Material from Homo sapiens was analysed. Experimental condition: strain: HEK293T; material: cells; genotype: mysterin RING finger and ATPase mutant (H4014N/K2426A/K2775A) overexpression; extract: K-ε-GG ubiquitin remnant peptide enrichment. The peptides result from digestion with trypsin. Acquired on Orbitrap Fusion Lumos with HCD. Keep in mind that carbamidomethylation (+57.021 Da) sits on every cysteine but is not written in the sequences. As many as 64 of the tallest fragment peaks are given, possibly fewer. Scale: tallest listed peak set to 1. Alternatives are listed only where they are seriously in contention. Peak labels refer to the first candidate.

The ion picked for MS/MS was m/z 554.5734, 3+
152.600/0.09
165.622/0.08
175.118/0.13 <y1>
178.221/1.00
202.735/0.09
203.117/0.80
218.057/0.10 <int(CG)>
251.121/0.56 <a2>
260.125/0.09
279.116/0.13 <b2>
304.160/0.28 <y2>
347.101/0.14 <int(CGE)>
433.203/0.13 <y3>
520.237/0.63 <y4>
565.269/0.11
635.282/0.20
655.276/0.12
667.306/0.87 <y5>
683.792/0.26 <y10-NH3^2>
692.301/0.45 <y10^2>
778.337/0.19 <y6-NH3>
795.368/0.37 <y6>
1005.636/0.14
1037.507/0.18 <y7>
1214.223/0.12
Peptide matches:
#1 FMCGEK(gg)QFSEER (confidence 0.99)
Mods: a diglycine remnant of ubiquitin on K6 | Chemical formula: C69H104N20O24S2 | Theoretical neutral mass: 1660.6974 Da | Intensity explained: 61% | Bond coverage: 8 of 11 | Taxon: Homo sapiens | Neutral mass: 1660.698 Da | Residues whose order the peaks leave open: F1-M2, C3-E5